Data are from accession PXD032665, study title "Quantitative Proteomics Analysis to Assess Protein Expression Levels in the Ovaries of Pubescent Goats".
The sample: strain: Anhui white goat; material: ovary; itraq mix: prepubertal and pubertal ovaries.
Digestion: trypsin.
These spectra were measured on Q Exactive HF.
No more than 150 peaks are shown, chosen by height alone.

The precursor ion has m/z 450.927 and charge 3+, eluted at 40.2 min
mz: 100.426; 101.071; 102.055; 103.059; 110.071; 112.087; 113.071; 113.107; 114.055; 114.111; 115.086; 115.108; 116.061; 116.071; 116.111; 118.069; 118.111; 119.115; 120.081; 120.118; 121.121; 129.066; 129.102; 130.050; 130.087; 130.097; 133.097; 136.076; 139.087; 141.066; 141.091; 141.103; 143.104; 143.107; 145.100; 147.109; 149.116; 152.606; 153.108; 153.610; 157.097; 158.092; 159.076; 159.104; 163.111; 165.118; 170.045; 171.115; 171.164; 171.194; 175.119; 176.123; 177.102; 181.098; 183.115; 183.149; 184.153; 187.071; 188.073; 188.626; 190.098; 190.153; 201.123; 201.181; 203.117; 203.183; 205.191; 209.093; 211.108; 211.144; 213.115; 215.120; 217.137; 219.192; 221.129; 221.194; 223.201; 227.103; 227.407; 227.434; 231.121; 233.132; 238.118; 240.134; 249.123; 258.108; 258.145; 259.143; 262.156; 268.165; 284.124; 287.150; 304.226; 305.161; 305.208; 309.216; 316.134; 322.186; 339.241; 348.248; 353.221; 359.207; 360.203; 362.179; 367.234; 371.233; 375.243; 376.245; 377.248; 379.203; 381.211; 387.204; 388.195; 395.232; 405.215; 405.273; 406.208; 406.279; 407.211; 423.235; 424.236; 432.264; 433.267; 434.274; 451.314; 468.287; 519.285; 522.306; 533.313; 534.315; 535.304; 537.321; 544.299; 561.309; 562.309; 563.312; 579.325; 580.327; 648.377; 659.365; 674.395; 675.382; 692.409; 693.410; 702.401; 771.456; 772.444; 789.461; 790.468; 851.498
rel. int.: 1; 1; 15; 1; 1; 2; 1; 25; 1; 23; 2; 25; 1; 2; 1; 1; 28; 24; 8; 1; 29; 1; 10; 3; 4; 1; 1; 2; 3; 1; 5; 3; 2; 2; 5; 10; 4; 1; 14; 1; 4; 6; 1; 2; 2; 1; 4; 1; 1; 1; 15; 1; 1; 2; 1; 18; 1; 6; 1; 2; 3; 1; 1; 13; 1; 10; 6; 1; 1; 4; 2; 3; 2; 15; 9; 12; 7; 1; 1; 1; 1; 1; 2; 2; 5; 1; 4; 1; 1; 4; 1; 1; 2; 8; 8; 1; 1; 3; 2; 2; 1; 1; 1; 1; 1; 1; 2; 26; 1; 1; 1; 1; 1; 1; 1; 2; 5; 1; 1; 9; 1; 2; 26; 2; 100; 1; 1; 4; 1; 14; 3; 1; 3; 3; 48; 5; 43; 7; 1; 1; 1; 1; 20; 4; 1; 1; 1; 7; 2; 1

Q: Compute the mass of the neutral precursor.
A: The neutral mass is 1349.759 Da, from (m/z − 1.00728) × 3.

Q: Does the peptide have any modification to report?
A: Yes: an iTRAQ 8-plex tag on the N-terminus.

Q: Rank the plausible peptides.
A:
1. (+304.21)-AGEPLGVTFR [99%]

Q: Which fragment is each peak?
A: 562.309 is b3 | 579.325 is y5 | 121.121 is tag reporter | 118.111 is tag reporter | 376.245 is b1 | 433.267 is b2 | 113.107 is tag reporter | 115.108 is tag reporter | 119.115 is tag reporter | 114.111 is tag reporter | 692.409 is y6 | 183.149 is internal PL-28 | 175.119 is y1 | 102.055 is imm. E | 534.315 is a3 | 129.102 is internal GV-28 | 221.129 is internal TF-28 | 423.235 is y3 | 305.161 is y2-17 | 789.461 is y7 | 580.327 is y5+i | 187.071 is internal GE | 158.092 is y1-17 | 406.208 is y3-17 | 563.312 is b3+i | 249.123 is internal TF | 268.165 is internal PLG | 157.097 is internal GV | 522.306 is y4 | 258.145 is internal GVT | 693.410 is y6+i | 211.144 is internal PL | 322.186 is y2 | 561.309 is y5-18 | 544.299 is b3-18 | 434.274 is b2+i | 240.134 is internal GVT-18 | 348.248 is a1 | 790.468 is y7+i | 405.273 is a2 | 112.087 is imm. R-17 | 772.444 is b5 | 377.248 is b1+i | 395.232 is y7(2+) | 159.076 is internal GE-28 | 227.103 is internal EP | 284.124 is internal GEP | 659.365 is b4 | 184.153 is internal PL-28+i | 367.234 is internal PLGV | 424.236 is y3+i | 405.215 is internal GVTF | 203.117 is y3-18(2+) | 406.279 is a2+i | 116.111 is tag reporter | 674.395 is y6-18 | 407.211 is y3-17+i | 675.382 is y6-17 | 176.123 is y1+i | 771.456 is y7-18 | 201.123 is internal VT | 188.073 is internal GE+i | 103.059 is imm. E+i | 120.118 is tag reporter | 209.093 is internal EP-18

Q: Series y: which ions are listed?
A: y1, y2, y3, y4, y5, y6 and y7.

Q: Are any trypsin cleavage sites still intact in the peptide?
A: No.

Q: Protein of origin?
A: Protein associated with LIN7 2, MAGUK p55 family member (PALS2, A0A452F838), residues 137 to 146.

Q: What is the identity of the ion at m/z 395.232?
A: The identity of the m/z 395.232 peak is y7(2+): the last 7 residues (PLGVTFR), charge 2+.